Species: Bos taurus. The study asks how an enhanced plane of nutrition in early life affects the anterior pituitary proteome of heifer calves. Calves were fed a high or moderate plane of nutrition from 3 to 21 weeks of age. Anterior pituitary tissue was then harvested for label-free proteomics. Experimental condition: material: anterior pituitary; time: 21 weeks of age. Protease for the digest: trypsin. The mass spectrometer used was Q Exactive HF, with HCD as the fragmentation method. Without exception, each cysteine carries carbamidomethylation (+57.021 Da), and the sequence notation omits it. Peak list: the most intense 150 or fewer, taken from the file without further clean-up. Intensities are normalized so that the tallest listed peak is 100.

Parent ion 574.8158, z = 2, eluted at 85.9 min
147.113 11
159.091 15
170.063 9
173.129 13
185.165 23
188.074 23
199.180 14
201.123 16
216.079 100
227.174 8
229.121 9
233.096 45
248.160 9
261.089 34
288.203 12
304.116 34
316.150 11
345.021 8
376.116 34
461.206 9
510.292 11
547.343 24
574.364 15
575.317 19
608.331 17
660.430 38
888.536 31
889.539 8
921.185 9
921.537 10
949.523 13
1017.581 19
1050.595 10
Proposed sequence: MEDILSVLTK
Posterior probability: 99%
Also possible: none
Modifications: none; Formula: C50H89N11O17S; Theoretical neutral mass: 1147.6159 Da; Precursor error: +1.0 ppm; Matched intensity: 38%; Backbone bonds with an ion: 7 of 9; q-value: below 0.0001; Species: Bos taurus; Neutral mass: 1147.617 Da; Order taken from the database: S6-L8
Labelled peaks: y1 147.113, y2 248.160, y5 547.343, y6 660.430, y8 888.536, y9 1017.581, b2 261.089, b3 376.116, a2 233.096, y8 13C 889.539